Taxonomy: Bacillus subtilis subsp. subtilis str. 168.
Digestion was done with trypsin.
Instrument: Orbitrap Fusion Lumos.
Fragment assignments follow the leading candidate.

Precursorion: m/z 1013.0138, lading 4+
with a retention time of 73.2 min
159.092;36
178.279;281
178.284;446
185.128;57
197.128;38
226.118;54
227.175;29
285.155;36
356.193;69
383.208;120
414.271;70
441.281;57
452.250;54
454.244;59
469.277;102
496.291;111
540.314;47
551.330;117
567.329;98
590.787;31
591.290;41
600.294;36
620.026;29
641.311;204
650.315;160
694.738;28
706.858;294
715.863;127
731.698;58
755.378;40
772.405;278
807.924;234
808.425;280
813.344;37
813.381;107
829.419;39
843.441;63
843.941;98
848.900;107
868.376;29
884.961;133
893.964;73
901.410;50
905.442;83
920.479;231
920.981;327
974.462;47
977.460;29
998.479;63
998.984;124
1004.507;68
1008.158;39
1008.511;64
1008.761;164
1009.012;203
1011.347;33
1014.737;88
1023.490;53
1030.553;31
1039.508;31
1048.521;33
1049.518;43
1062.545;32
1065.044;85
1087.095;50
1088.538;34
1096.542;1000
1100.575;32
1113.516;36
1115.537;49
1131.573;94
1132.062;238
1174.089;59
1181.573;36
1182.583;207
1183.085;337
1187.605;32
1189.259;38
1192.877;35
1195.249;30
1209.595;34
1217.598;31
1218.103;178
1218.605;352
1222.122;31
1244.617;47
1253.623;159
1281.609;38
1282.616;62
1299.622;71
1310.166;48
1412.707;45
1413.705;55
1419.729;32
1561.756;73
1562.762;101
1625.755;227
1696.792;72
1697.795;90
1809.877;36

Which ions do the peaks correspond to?
159.092 W immonium
185.128 b_2
285.155 internal NGI
356.193 b_4
383.208 internal PVW
414.271 y_4
441.281 a_5
452.250 b_5-NH3
454.244 internal APVW
469.277 b_5
496.291 internal PVWI
540.314 b_6
551.330 y_5
567.329 internal PVWIA
813.381 y_14²⁺
829.419 y_7
848.900 y_15²⁺
901.410 b_9
905.442 y_16²⁺
998.479 y_17²⁺
998.984 y_17²⁺ iso1
1008.511 precursor-H2O⁴⁺
1008.761 precursor-NH3⁴⁺
1009.012 precursor-NH3⁴⁺ iso1
1039.508 y_18-NH3²⁺
1049.518 y_9-CH4SO
1096.542 y_19²⁺
1113.516 y_9
1115.537 b_11
1132.062 y_20²⁺
1182.583 y_21²⁺
1183.085 y_21²⁺ iso1
1209.595 y_22-NH3²⁺
1218.103 y_22²⁺
1218.605 y_22²⁺ iso1
1244.617 y_23-H2O²⁺
1253.623 y_23²⁺
1299.622 b_13-H2O
1310.166 y_24²⁺
1412.707 b_14-H2O
1413.705 b_14-H2O iso1
1561.756 y_14-CH4SO
1562.762 y_14-CH4SO iso1
1625.755 y_14
1696.792 y_15
1697.795 y_15 iso1
1809.877 y_16

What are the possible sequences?
LANGIADDMLTTTLLAATAPVWIAPAMNVHM[Oxidation]YDHPAVK, 90%; LANGIADDMLTTTLLAATAPVWIAPAM[Oxidation]NVHMYDHPAVK, 10%